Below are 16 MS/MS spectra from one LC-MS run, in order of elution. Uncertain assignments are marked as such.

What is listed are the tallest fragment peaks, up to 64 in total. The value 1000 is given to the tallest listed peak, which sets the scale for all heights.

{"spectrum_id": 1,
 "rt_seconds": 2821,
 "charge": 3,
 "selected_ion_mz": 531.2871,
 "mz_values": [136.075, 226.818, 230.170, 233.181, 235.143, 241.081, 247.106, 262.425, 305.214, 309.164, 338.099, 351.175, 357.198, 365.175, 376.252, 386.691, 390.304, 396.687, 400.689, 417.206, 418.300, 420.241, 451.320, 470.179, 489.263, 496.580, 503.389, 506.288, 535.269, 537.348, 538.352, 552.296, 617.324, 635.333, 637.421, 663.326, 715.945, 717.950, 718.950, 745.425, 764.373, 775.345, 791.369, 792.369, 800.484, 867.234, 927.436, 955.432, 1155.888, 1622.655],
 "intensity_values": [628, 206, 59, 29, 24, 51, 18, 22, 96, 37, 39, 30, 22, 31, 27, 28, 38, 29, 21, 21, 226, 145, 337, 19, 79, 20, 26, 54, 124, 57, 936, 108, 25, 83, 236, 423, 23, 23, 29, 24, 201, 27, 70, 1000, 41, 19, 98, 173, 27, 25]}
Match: [TMTpro]-DS[Formyl]QEYVSK[TMTpro] [85%] or something else [15%]
Elemental formula: C57[13C]14H112N12[15N]4O24
Precursor neutral mass: 1590.839 Da
Marked peaks: 792.369 is b4, 538.352 is y2, 136.075 is immonium Y, 663.326 is b3, 451.320 is y1, 637.421 is y3, 764.373 is a4, 955.432 is b5, 420.241 is b1, 535.269 is b2, 927.436 is a5, 305.214 is tag ion, 635.333 is a3, 800.484 is y4, 775.345 is b4-NH3

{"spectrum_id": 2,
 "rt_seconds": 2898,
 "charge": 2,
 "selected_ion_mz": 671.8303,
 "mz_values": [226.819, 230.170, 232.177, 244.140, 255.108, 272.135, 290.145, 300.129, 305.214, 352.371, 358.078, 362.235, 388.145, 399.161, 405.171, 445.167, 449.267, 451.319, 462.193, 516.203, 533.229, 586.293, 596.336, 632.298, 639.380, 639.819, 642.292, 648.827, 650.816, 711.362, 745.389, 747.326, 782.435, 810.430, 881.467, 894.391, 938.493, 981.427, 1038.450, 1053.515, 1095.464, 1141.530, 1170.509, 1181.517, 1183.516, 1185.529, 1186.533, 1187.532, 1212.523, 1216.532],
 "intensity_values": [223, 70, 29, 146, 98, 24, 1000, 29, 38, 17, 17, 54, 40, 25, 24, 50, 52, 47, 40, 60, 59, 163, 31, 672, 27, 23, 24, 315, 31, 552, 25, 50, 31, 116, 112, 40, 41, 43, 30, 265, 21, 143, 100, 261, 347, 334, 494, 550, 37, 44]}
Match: [TMTpro]-GSFDVAGDS[Formyl]R [90%]
Elemental formula: C50[13C]7H88N14[15N]2O21
Source protein: Uncharacterized protein (Bd2005, Q6MLK3)
Protein's organism: Bdellovibrio bacteriovorus
Precursor neutral mass: 1341.646 Da
Marked peaks: 290.145 is y2, 632.298 is y6, 711.362 is b4, 1053.515 is b8, 810.430 is b5, 881.467 is b6, 516.203 is y5-NH3, 533.229 is y5, 362.235 is b1, 449.267 is b2, 445.167 is y4-NH3, 747.326 is y7, 981.427 is y9, 938.493 is b7, 894.391 is y8, 388.145 is y3-NH3, 462.193 is y4, 305.214 is tag ion, 596.336 is b3, 782.435 is a5, 272.135 is y2-H2O, 405.171 is y3

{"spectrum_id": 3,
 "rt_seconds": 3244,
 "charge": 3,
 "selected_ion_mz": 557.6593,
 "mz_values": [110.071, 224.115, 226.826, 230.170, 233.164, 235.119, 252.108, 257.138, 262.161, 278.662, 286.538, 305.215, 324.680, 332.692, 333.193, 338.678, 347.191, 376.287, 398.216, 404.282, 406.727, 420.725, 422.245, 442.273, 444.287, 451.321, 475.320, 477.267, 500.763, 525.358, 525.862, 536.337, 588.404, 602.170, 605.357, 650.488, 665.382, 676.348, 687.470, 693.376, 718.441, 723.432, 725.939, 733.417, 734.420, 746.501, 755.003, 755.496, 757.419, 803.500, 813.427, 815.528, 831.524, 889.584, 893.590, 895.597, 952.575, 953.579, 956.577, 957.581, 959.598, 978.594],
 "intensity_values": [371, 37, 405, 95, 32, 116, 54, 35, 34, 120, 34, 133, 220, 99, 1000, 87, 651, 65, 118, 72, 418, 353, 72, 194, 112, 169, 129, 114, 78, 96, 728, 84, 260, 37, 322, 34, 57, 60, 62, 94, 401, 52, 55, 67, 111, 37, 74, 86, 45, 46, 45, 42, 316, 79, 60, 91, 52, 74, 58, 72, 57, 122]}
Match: [TMTpro]-HNHFLLN[Ammonia-loss]GK[TMTpro] [75%] or something else [25%]
Precursor neutral mass: 1669.956 Da
Marked peaks: 347.191 is b3 2+, 718.441 is y4, 110.071 is immonium H, 420.725 is b4 2+, 605.357 is y3, 831.524 is y5, 442.273 is b1, 451.321 is y1, 305.215 is tag ion, 978.594 is y6, 278.662 is b2 2+, 398.216 is int. HFL, 477.267 is b5 2+, 693.376 is b3, 338.678 is b3-NH3 2+, 676.348 is b3-NH3, 665.382 is a3

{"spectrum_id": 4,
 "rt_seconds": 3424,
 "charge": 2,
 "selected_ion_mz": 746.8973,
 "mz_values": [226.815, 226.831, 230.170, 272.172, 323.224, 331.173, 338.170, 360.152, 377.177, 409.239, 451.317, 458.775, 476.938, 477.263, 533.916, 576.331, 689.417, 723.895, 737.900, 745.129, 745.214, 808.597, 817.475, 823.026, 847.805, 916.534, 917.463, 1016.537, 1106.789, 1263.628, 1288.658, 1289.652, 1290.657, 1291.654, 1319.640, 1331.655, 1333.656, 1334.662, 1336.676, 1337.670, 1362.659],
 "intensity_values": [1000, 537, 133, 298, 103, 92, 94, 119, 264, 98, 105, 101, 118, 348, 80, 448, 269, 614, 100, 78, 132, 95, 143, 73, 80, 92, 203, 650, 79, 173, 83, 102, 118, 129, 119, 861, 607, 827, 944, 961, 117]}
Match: [TMTpro]-GDVIQVAES[Formyl]SR [45%] or [TMTpro]-GDVIQVAESS[Formyl]R [45%]
Too few site-determining ions to place the modification firmly.
Source protein: Small ribosomal subunit protein uS4A (rpsD1, Q6MJ35)
Protein's organism: Bdellovibrio bacteriovorus
Precursor neutral mass: 1491.780 Da
Marked peaks under the best match: 1016.537 is y9, 576.331 is b3, 477.263 is b2, 689.417 is b4, 377.177 is y3, 917.463 is y8, 817.475 is b5, 360.152 is y3-NH3, 737.900 is precursor-H2O 2+, 916.534 is b6

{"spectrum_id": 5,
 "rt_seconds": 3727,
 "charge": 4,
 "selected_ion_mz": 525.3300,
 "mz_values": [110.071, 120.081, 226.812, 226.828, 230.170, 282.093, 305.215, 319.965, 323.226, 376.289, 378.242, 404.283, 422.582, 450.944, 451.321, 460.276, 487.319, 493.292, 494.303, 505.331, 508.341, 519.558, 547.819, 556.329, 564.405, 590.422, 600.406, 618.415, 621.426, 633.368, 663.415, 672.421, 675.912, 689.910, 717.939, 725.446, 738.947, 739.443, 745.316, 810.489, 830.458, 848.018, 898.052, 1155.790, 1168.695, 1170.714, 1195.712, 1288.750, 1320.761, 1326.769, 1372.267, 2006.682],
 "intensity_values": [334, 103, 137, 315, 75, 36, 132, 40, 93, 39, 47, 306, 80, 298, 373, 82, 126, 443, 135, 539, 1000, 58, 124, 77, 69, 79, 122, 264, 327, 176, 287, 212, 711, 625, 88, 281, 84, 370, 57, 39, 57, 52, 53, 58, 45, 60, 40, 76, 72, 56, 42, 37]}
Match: [TMTpro]-VTIHT[Formyl]ARPGIVIGK[TMTpro] [85%] or something else [15%]
Elemental formula: C83[13C]14H166N22[15N]4O24
Precursor neutral mass: 2097.291 Da
Marked peaks: 508.341 is y2, 689.910 is b10 2+, 505.331 is b2, 451.321 is y1, 739.443 is b11 2+, 110.071 is immonium H, 621.426 is y3, 404.283 is b1, 663.415 is y10-H2O 2+, 618.415 is b3, 672.421 is y10 2+, 633.368 is b9 2+, 494.303 is y11 3+, 305.215 is tag ion, 487.319 is b2-H2O, 547.819 is b7-NH3 2+, 600.406 is b3-H2O, 460.276 is b10 3+, 422.582 is b9 3+, 590.422 is a3, 556.329 is b7 2+, 848.018 is y13 2+, 378.242 is b4 2+, 376.289 is a1

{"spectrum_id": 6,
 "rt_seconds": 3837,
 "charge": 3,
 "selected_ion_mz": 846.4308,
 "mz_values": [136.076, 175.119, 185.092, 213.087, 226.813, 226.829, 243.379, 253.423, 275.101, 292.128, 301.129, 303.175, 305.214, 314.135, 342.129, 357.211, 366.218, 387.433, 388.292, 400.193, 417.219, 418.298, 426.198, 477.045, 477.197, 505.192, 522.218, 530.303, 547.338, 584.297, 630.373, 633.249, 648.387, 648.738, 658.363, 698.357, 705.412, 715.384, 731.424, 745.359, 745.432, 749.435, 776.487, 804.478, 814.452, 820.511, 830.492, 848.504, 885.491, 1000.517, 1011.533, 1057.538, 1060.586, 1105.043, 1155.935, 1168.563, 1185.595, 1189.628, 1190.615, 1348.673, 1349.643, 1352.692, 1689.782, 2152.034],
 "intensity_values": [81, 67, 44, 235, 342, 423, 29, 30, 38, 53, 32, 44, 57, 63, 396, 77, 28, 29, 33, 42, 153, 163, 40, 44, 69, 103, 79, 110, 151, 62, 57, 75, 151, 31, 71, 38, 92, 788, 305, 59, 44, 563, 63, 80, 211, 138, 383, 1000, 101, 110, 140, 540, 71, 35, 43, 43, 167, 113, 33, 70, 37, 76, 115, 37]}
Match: [TMTpro]-LETTVPDEYQGS[Formyl]AVGQINQR [90%]
Elemental formula: C102[13C]7H174N28[15N]2O39
Source protein: Elongation factor G 2 (fusA2, Q6MP77)
Protein's organism: Bdellovibrio bacteriovorus
Precursor neutral mass: 2536.271 Da
Marked peaks: 848.504 is b5, 715.384 is y6, 749.435 is b4, 1057.538 is y10, 342.129 is int. PDE, 830.492 is b5-H2O, 731.424 is b4-H2O, 213.087 is int. PD, 814.452 is y7, 1185.595 is y11, 418.298 is b1, 417.219 is y3, 648.387 is b3, 547.338 is b2, 820.511 is a5, 1689.782 is y15, 1189.628 is b8, 1000.517 is y9, 530.303 is y4, 505.192 is int. PDEY, 885.491 is y8, 136.076 is immonium Y, 1352.692 is b9, 633.249 is int. PDEYQ, 658.363 is y5, 1060.586 is b7, 175.119 is y1, 584.297 is y11-H2O 2+, 305.214 is tag ion, 630.373 is b3-H2O, 292.128 is int. YQ, 185.092 is int. PD-CO, 303.175 is y2, 1168.563 is y11-NH3, 400.193 is y3-NH3, 698.357 is y6-NH3

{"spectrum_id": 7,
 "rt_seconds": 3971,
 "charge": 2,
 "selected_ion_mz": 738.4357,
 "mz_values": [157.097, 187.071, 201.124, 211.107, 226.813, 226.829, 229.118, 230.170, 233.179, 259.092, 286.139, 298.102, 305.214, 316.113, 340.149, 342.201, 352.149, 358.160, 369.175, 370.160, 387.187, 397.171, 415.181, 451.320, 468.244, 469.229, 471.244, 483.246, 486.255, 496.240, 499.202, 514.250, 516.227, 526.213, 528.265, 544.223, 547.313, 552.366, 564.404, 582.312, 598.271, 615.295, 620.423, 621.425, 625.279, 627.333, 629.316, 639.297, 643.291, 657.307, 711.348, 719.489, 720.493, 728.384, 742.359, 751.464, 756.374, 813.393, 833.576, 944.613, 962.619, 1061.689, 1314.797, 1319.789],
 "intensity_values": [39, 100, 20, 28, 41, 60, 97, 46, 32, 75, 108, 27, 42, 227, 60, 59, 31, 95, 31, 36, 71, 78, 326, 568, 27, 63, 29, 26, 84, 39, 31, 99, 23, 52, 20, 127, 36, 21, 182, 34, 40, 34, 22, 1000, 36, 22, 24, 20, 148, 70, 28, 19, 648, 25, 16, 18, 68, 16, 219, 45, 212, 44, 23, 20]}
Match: VGEEVEIVGIK[TMTpro] [99%]
Elemental formula: C60[13C]7H115N13[15N]2O21
Precursor neutral mass: 1474.857 Da
Marked peaks: 621.425 is y3, 720.493 is y4, 451.320 is y1, 415.181 is b4, 316.113 is int. GEE, 833.576 is y5, 962.619 is y6, 564.404 is y2, 643.291 is b6, 286.139 is b3, 187.071 is int. GE, 514.250 is b5, 229.118 is int. EV, 358.160 is int. EEV, 486.255 is a5, 397.171 is b4-H2O, 259.092 is int. EE, 387.187 is a4, 756.374 is b7, 340.149 is int. EEV-H2O, 342.201 is int. VEI, 944.613 is y6-H2O, 1061.689 is y7, 305.214 is tag ion, 496.240 is b5-H2O, 157.097 is b2, 625.279 is b6-H2O, 615.295 is a6, 471.244 is int. EVEI, 211.107 is int. EV-H2O, 298.102 is int. GEE-H2O, 728.384 is a7, 201.124 is int. EV-CO

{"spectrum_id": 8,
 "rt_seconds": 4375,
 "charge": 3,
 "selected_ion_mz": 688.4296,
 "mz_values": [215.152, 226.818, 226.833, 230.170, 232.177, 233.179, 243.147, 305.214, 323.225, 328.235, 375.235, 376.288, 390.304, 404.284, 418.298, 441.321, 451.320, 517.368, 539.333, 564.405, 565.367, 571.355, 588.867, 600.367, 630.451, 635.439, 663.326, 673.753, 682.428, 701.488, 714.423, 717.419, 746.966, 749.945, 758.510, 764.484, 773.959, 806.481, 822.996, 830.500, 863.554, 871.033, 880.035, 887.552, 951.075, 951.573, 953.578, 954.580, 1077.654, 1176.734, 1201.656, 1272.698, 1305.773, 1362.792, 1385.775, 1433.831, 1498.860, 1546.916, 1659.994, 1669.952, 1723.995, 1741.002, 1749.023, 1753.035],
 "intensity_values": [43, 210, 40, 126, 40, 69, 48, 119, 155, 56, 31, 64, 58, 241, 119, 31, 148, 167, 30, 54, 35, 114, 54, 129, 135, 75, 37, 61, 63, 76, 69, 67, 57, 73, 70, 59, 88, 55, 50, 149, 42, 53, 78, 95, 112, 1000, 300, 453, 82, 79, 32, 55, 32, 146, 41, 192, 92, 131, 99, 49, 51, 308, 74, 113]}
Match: [TMTpro]-IFSK[TMTpro]DVEAIK[TMTpro] isolated at M+1 [90%]
Elemental formula: C77[13C]21H163N15[15N]6O25
Precursor neutral mass: 2062.267 Da (M+1 peak)
Marked peaks: 451.320 is y1, 600.367 is b5 2+, 305.214 is tag ion, 418.298 is b1, 635.439 is y3, 749.945 is b8 2+, 714.423 is b7 2+, 764.484 is y4, 390.304 is a1, 806.481 is b9 2+, 564.405 is y2, 822.996 is y9 2+, 863.554 is y5, 565.367 is b2

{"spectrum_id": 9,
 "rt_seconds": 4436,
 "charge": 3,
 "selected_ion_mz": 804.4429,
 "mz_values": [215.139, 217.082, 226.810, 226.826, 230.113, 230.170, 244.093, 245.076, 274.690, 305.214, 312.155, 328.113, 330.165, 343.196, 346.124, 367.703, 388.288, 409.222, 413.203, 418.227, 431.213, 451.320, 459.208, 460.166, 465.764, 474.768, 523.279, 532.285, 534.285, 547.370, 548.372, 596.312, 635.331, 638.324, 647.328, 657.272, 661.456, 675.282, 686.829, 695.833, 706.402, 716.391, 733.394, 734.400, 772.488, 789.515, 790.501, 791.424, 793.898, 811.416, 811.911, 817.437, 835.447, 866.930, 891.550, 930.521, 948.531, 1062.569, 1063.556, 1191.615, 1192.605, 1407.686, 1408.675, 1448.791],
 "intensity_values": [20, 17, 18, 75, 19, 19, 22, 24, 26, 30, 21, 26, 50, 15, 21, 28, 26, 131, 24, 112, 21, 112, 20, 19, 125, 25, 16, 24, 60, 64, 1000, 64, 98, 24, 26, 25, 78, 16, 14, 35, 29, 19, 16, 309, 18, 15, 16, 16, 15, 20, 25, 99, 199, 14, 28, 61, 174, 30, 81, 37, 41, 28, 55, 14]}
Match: [TMTpro]-GGDTVTLN[Deamidated]ETDLTQIPK[TMTpro] [75%] or [TMTpro]-GGDTVTLNETDLTQ[Deamidated]IPK[TMTpro] [20%]
Too few site-determining ions to place the modification firmly.
Precursor neutral mass: 2410.307 Da
Marked peaks under the best match: 548.372 is y2, 734.400 is b5, 835.447 is b6, 948.531 is b7, 451.320 is y1, 817.437 is b6-H2O, 635.331 is b4, 1063.556 is b8, 661.456 is y3, 930.521 is b7-H2O, 534.285 is b3, 1408.675 is b11, 330.165 is int. TLN[Deamidated], 1192.605 is b9, 305.214 is tag ion, 706.402 is a5, 328.113 is int. N[Deamidated]ET-H2O, 274.690 is y2 2+, 245.076 is int. N[Deamidated]E, 312.155 is int. TLN[Deamidated]-H2O, 346.124 is int. N[Deamidated]ET, 431.213 is int. TDLT, 215.139 is int. TL, 459.208 is int. TLN[Deamidated]E, 230.113 is int. TQ, 716.391 is b5-H2O, 772.488 is y4-NH3, 217.082 is int. DT, 343.196 is int. LTQ, 789.515 is y4

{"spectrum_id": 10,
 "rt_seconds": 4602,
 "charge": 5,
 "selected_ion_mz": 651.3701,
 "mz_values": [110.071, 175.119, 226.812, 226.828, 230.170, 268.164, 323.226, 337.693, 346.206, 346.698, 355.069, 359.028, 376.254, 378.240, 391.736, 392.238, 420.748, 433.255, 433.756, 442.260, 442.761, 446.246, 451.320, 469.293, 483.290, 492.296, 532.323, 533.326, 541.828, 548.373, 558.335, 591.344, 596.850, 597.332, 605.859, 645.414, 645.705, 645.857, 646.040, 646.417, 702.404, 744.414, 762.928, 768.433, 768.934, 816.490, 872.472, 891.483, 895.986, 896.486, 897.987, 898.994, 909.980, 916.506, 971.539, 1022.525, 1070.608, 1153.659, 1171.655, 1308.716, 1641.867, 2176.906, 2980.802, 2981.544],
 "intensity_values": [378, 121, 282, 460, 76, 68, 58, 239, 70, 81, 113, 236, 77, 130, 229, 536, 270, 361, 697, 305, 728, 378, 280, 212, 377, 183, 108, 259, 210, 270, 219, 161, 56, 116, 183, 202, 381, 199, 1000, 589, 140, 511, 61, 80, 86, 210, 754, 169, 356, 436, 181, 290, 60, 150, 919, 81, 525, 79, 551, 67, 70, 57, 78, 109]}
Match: [TMTpro]-ATNTQAMIATIASGNVHIISHPGNPK[TMTpro] isolated at M+1 [90%]
Elemental formula: C129[13C]14H237N37[15N]4O42S
Precursor neutral mass: 3251.814 Da (M+1 peak)
Marked peaks: 872.472 is y14-NH3 2+, 110.071 is immonium H, 451.320 is y1, 548.373 is y2, 816.490 is y5, 891.483 is b6, 591.344 is b3, 916.506 is y15 2+, 702.404 is y10 2+, 1022.525 is b7, 1153.659 is y8, 376.254 is b1

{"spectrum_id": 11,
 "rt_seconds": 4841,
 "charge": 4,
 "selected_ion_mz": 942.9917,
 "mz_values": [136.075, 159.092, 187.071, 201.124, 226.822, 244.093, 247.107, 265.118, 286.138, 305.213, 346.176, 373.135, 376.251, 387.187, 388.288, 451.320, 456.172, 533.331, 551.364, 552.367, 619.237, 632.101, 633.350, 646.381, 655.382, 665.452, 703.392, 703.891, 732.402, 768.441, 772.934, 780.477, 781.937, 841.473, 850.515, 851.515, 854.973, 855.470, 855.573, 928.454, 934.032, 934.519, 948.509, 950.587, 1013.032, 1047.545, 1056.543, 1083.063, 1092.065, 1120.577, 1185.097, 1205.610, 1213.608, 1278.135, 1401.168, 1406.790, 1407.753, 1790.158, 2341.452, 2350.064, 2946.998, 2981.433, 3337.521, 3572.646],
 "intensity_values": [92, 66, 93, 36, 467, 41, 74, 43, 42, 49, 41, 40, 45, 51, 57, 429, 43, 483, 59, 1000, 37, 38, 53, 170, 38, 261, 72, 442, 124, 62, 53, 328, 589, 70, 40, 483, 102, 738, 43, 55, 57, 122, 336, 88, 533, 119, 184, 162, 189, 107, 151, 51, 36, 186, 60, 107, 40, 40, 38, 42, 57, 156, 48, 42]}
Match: [TMTpro]-AAGEK[TMTpro]PEN[Deamidated]GVFWESAGEGEYTVADITK[TMTpro] [99%]
Elemental formula: C150[13C]21H261N33[15N]6O55
Precursor neutral mass: 3767.938 Da
Marked peaks: 552.367 is y2, 855.470 is b11 2+, 781.937 is b10 2+, 1013.032 is b13 2+, 533.331 is b5 2+, 851.515 is y5, 703.891 is b8 2+, 451.320 is y1, 948.509 is b12 2+, 780.477 is y4, 665.452 is y3, 1092.065 is b15 2+, 1278.135 is b19 2+, 1056.543 is b14 2+, 646.381 is b7 2+, 1083.063 is b15-H2O 2+, 1185.097 is b17 2+, 732.402 is b9 2+, 1047.545 is b14-H2O 2+, 1120.577 is b16 2+, 187.071 is int. GE, 136.075 is immonium Y, 950.587 is y6, 247.107 is int. YT-H2O, 159.092 is immonium W, 1401.168 is b21-H2O 2+, 633.350 is b4, 772.934 is b10-H2O 2+, 387.187 is int. TVAD, 305.213 is tag ion, 376.251 is b1, 265.118 is int. YT, 286.138 is int. VAD, 244.093 is int. GEG, 373.135 is int. GEGE, 1213.608 is b18 2+, 201.124 is int. TV

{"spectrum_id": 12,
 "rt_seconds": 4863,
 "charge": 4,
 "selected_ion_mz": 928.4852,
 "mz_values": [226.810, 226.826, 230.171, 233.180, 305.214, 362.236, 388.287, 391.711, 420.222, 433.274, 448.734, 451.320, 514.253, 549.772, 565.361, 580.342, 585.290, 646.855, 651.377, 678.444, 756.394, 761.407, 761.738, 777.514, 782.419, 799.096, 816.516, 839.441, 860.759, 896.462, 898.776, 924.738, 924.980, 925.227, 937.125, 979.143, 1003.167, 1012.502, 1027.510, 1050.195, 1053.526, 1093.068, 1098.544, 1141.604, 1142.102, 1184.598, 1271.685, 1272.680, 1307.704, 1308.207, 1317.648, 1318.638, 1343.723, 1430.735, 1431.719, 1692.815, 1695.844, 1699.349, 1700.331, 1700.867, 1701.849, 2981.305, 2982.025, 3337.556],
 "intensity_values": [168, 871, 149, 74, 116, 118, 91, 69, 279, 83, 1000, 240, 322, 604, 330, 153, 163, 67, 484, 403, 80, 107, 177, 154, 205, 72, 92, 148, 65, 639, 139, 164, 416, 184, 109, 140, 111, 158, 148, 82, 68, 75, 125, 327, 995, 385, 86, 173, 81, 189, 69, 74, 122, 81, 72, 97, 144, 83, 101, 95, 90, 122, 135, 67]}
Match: [TMTpro]-GAFAMGGMAAFIPSK[TMTpro]DEEHNNQVLNK[TMTpro] plus a sodium ion in place of a proton (+21.982 Da), site not determined [90%]
Precursor neutral mass: 3709.912 Da
Marked peaks: 896.462 is b7, 651.377 is b4, 678.444 is y3, 565.361 is y2, 1141.604 is y14 2+, 451.320 is y1, 782.419 is b5, 761.738 is y14 3+ iso1, 777.514 is y4, 580.342 is b3, 839.441 is b6, 1027.510 is b8, 1098.544 is b9, 362.236 is b1, 305.214 is tag ion, 761.407 is y14 3+, 1271.685 is y16 2+, 433.274 is b2, 756.394 is y10-NH3 2+, 1093.068 is y13 2+, 799.096 is y15 3+

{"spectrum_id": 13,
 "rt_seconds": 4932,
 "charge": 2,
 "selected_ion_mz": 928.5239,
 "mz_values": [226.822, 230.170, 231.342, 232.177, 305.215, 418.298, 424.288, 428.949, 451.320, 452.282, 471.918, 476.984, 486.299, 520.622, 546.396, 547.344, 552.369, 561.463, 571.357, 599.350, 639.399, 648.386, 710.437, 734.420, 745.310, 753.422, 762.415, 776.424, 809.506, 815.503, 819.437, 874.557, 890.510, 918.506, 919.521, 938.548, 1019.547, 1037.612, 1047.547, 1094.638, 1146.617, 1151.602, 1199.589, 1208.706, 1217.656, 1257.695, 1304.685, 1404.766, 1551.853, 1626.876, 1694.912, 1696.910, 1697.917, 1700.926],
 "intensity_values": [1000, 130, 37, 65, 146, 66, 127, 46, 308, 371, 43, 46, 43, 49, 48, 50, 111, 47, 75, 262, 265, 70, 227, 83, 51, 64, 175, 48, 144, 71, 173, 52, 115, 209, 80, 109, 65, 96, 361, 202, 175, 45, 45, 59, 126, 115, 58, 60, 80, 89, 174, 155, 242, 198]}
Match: [TMTpro]-FFYGVEVASTK[TMTpro] [99%]
Elemental formula: C76[13C]14H136N14[15N]4O23
Source protein: Major outer membrane protein (Bd0427, Q6MQN4)
Protein's organism: Bdellovibrio bacteriovorus
Precursor neutral mass: 1855.033 Da
Marked peaks: 452.282 is b1, 1047.547 is b6, 451.320 is y1, 639.399 is y3, 599.350 is b2, 710.437 is y4, 918.506 is b5, 1094.638 is y8, 762.415 is b3, 1146.617 is b7, 819.437 is b4, 305.215 is tag ion, 809.506 is y5, 424.288 is a1, 1217.656 is b8, 890.510 is a5, 1257.695 is y9, 552.369 is y2, 938.548 is y6, 1037.612 is y7, 734.420 is a3, 919.521 is precursor-H2O 2+, 571.357 is a2, 1019.547 is a6, 1404.766 is y10, 1304.685 is b9

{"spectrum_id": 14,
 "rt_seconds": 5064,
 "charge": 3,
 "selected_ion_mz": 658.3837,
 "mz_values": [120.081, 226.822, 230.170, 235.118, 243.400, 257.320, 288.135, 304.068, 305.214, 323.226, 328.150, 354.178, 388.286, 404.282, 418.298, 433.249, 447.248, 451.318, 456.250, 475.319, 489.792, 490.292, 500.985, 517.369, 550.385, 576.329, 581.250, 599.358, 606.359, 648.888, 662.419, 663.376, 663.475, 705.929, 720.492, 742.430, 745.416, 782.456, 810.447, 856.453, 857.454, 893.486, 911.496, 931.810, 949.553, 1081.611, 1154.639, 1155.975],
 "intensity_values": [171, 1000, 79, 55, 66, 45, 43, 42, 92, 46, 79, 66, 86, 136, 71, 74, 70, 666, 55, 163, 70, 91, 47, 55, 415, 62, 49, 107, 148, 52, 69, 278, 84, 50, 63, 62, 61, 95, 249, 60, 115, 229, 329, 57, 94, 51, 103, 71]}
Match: [TMTpro]-VAMGFTIGGN[Deamidated]GLVK[TMTpro] [90%]
Elemental formula: C77[13C]14H151N17[15N]4O24S
Source protein: Hypothetical abductin-like protein (Bd2372, Q6MKL6)
Protein's organism: Bdellovibrio bacteriovorus
Precursor neutral mass: 1972.129 Da
Marked peaks: 451.318 is y1, 550.385 is y2, 911.496 is b6, 663.376 is b4, 810.447 is b5, 893.486 is b6-H2O, 120.081 is immonium F, 475.319 is b2, 606.359 is b3, 404.282 is b1, 782.456 is a5, 949.553 is y7, 305.214 is tag ion, 663.475 is y3, 720.492 is y4, 1081.611 is b8

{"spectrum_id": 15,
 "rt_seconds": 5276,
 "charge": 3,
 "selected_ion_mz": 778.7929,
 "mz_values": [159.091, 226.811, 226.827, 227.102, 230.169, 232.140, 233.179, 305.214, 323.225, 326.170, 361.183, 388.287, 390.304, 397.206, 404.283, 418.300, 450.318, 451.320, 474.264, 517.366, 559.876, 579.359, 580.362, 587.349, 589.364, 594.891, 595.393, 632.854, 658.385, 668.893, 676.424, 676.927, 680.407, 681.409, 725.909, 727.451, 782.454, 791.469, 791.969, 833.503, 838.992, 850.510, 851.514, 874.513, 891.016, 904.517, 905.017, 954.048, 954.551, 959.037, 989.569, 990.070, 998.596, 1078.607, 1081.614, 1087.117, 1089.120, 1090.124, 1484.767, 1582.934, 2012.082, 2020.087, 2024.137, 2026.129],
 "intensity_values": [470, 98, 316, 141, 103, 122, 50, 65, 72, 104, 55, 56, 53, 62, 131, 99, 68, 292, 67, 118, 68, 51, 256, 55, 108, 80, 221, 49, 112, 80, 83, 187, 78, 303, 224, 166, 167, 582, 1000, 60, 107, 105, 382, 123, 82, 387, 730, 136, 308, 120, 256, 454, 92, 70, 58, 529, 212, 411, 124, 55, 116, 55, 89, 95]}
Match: [TMTpro]-LK[TMTpro]GNT[Formyl]GENLLALLEGR [35%] or something else [65%]
Precursor neutral mass: 2333.357 Da
Marked peaks: 725.909 is b8 2+, 782.454 is b9 2+, 1484.767 is y14, 874.513 is b11 2+, 232.140 is y2, 959.037 is y15 2+, 658.385 is y6, 838.992 is b10 2+, 418.300 is b1, 998.596 is y9, 668.893 is b7 2+, 474.264 is y4, 305.214 is tag ion, 361.183 is y3, 587.349 is y5, 390.304 is a1

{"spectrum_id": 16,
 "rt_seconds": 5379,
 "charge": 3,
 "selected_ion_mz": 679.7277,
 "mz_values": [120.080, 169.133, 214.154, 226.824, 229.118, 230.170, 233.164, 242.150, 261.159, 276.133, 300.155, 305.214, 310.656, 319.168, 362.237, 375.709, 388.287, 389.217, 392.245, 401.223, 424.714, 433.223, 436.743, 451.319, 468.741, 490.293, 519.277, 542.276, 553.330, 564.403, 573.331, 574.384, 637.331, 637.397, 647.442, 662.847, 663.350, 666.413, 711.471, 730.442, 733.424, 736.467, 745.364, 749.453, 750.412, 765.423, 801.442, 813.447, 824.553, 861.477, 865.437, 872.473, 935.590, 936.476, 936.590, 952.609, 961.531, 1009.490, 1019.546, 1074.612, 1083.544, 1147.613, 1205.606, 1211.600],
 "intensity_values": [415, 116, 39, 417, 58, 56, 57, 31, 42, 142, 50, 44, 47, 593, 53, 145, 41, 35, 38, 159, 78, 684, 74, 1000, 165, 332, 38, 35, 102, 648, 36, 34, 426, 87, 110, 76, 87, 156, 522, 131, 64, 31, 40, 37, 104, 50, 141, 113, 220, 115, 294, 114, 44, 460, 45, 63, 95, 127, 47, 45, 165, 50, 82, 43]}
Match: [TMTpro]-GQM[Oxidation]LDAFQLFLK[TMTpro] isolated at M+2 [99%]
Elemental formula: C82[13C]14H153N17[15N]4O24S
Source protein: Highly similar to B. subtilis Jag protein (jag, Q6MGL4)
Protein's organism: Bdellovibrio bacteriovorus
Precursor neutral mass: 2036.161 Da (M+2 peak)
Marked peaks: 451.319 is y1, 564.403 is y2, 711.471 is y3, 936.476 is b6, 637.331 is b3, 120.080 is immonium F, 490.293 is b2, 865.437 is b5, 824.553 is y4, 1083.544 is b7, 276.133 is int. FQ, 801.442 is b5-CH4SO, 872.473 is b6-CH4SO, 750.412 is b4, 952.609 is y5, 229.118 is int. LD, 233.164 is int. LF-CO, 362.237 is b1, 300.155 is int. LDA, 1019.546 is b7-CH4SO, 936.590 is y5-NH3 iso1, 305.214 is tag ion, 935.590 is y5-NH3, 1211.600 is b8, 261.159 is int. LF, 214.154 is int. QL-CO, 573.331 is b3-CH4SO, 389.217 is int. FQL, 242.150 is int. QL

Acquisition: Digestion protease: trypsin. Source instrument: Orbitrap Fusion Lumos.